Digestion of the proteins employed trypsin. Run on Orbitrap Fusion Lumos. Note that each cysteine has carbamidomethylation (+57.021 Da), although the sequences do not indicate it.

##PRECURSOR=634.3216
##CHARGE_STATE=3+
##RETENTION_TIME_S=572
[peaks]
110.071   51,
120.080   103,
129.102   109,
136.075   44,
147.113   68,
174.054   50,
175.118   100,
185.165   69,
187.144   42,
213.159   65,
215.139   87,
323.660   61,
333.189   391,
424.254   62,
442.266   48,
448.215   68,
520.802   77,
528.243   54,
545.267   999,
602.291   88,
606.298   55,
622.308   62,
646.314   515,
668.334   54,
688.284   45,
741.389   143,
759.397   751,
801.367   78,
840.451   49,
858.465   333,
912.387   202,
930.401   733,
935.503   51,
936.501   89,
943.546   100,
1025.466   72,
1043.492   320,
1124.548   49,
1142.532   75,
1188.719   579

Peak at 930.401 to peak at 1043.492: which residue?
Gap of 113.091 observed, consistent with residue mass 113.084 for leucine or isoleucine (L/I).

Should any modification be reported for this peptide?
No.

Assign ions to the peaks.
175.118  y1
333.189  y3
448.215  y4
545.267  y5
646.314  y6
323.660  y6++
759.397  y7
858.465  y8
442.266  b4
930.401  b8
1043.492  b9
528.243  y5-NH3
741.389  y7-H2O
840.451  y8-H2O
424.254  b4-H2O
912.387  b8-H2O
1124.548  b10-H2O
215.139  a2
185.165  int IV-CO
213.159  int IV

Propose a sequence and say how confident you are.
* ELKAEDEDIVLTPDGTR, probability 0.99

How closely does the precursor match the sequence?
+0.2 ppm, based on a calculated m/z of 634.3215.